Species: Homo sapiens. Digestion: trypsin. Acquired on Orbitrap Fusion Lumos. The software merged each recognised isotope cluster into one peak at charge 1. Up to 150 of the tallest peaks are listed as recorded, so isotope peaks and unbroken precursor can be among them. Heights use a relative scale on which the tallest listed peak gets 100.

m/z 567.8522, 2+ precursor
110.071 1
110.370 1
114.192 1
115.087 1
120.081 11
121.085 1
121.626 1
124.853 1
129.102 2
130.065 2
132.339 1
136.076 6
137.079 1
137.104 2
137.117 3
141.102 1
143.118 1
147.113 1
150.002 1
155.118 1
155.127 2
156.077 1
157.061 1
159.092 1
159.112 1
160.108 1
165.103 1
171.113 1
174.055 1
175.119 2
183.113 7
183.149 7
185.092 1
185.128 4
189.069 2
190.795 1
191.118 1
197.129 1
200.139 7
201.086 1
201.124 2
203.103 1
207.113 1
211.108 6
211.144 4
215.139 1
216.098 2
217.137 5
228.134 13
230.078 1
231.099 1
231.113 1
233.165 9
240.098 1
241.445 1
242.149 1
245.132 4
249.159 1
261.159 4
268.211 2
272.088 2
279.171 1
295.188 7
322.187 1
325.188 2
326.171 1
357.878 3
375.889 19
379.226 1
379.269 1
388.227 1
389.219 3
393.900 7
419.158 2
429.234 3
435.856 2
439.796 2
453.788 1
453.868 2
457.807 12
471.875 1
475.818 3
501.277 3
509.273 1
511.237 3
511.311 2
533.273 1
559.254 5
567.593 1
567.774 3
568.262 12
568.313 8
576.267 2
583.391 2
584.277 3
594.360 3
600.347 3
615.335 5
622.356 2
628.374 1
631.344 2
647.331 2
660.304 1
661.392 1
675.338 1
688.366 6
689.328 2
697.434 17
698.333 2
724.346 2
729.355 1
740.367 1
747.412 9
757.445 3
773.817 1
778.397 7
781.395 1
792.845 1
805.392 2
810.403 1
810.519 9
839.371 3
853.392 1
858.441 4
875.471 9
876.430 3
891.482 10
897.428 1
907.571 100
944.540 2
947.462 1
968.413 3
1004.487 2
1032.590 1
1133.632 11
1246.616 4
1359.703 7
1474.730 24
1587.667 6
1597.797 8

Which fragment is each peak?
y1+: 155.127
y2+: 268.211
y5+: 583.391
y6+: 697.434
y7+: 810.519
y8+: 907.571
y9++: 511.311
b2+: 228.134
b3+: 325.188
y1-H2O+: 137.117
b2-NH3+: 211.108
a2+: 200.139

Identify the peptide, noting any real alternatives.
LNPINTTLLK[Label:13C(6)15N(2)] 99%